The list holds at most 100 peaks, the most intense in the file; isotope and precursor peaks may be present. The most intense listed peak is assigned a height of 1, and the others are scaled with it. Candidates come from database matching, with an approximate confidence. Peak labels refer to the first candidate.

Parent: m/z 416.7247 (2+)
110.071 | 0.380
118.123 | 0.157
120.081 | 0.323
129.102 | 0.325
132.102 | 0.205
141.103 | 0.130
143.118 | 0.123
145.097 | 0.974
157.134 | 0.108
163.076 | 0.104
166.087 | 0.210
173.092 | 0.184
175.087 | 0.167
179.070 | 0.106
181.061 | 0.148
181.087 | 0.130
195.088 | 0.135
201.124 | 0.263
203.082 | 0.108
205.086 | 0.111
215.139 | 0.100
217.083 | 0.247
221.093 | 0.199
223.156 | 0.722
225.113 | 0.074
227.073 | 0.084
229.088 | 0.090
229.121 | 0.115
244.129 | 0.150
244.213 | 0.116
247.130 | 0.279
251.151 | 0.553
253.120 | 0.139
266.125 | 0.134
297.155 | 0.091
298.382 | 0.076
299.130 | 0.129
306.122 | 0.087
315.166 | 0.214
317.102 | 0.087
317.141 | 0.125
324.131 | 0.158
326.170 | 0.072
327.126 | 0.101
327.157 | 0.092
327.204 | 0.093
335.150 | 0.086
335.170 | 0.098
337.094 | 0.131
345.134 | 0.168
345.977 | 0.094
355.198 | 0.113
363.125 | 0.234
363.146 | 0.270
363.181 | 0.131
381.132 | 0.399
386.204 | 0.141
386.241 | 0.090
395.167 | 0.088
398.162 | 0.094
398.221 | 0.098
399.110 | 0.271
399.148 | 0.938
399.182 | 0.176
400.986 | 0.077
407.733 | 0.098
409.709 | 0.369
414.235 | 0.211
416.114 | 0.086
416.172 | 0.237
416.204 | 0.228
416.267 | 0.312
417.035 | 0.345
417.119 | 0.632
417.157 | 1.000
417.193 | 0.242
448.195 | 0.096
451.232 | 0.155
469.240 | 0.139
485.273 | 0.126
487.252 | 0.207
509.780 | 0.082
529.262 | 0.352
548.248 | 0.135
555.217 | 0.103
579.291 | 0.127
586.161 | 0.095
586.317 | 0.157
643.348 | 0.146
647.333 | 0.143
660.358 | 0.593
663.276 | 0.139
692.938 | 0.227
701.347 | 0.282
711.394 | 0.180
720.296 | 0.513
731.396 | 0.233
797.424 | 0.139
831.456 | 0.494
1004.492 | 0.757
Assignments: 132.102 = y1 | 247.130 = y2 | 660.358 = y6 | 731.396 = y7 | 173.092 = b2 | 487.252 = b5 | 244.129 = b5++ | 586.317 = b6 | 701.347 = b7 | 229.121 = y2-H2O | 469.240 = b5-H2O | 145.097 = a2
Top candidate: TADKAVDL
P(correct): 99%
Chemical formula: C35H61N9O14 | Theoretical neutral mass: 831.4338 Da | Error: +1.3 ppm | Intensity explained: 16% | Bond coverage: 5 of 7 | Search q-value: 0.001 | Source protein: DNA polymerase alpha catalytic subunit (POLA1, P09884) | Location: 146-153 | Taxon: Homo sapiens | Neutral mass: 831.435 Da | Residues whose order the peaks leave open: D3-A5

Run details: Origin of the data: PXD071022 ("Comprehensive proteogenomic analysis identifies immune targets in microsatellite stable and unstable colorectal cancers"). The analysed material came from Homo sapiens. Undigested sample; no protease applied. Which instrument? Orbitrap Ascend.